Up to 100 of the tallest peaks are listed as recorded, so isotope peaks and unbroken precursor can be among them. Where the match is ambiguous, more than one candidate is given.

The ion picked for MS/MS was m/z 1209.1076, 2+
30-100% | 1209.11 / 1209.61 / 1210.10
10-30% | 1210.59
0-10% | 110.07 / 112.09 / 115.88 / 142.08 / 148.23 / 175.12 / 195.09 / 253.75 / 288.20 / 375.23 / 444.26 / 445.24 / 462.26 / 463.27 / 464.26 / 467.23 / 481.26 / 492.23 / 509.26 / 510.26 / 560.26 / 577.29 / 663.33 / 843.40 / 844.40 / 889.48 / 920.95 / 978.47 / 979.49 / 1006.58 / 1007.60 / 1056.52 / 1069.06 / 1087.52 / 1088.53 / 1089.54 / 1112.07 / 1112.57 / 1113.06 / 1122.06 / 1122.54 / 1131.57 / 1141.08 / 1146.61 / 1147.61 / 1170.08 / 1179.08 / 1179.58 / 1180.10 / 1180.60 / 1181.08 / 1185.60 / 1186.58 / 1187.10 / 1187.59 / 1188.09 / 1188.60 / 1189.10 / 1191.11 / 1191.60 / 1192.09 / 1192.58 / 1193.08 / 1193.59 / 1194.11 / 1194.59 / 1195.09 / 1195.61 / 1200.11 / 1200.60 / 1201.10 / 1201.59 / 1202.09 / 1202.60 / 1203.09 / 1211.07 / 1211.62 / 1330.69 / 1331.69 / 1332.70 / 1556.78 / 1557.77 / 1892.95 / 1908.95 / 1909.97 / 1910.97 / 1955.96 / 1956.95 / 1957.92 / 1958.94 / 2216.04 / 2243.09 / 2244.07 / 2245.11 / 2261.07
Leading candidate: HGSARPGPTPEPSGSLGAALDSSLR
Reliability: probable, 90%
PTMs: none | Protein match: Tetratricopeptide repeat protein 9B (TTC9B, Q8N6N2) | Protein's organism: Homo sapiens
Fragment annotation:
imm. H: 110.07
imm. R-NH3: 112.09
y(1): 175.12
b(2): 195.09
y(2): 288.20
y(3): 375.23
y(4)-H2O: 444.26
y(4)-NH3: 445.24
y(4): 462.26
y(4) iso1: 463.27
a(5): 481.26
b(5)-NH3: 492.23
b(5): 509.26
b(5) iso1: 510.26
y(5)-NH3: 560.26
y(5): 577.29
b(7): 663.33
y(9): 889.48
b(20)++: 920.95
b(21)++: 978.47
b(11): 1087.52
b(11) iso1: 1088.53
b(11) iso2: 1089.54
y(23)++: 1112.07
y(23)++ iso1: 1112.57
b(24)-H2O++: 1113.06
b(24)++: 1122.06
y(24)-H2O++: 1131.57
y(12): 1146.61
y(12) iso1: 1147.61
prec-H2O++: 1200.11
prec-NH3++: 1200.60
prec-NH3++ iso1: 1201.10
prec-NH3++ iso2: 1201.59
prec-NH3++ iso3: 1202.09
prec++: 1209.11
prec++ iso1: 1209.61
prec++ iso2: 1210.10
prec++ iso3: 1210.59
y(14): 1330.69
y(14) iso1: 1331.69
y(14) iso2: 1332.70
y(16): 1556.78
y(16) iso1: 1557.77
y(20): 1908.95
y(20) iso1: 1909.97
y(20) iso2: 1910.97
b(21): 1955.96
b(21) iso1: 1956.95
b(24): 2243.09

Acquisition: Organism of origin: Homo sapiens. Proteins were subjected to digestion with trypsin. Ions fragmented via HCD.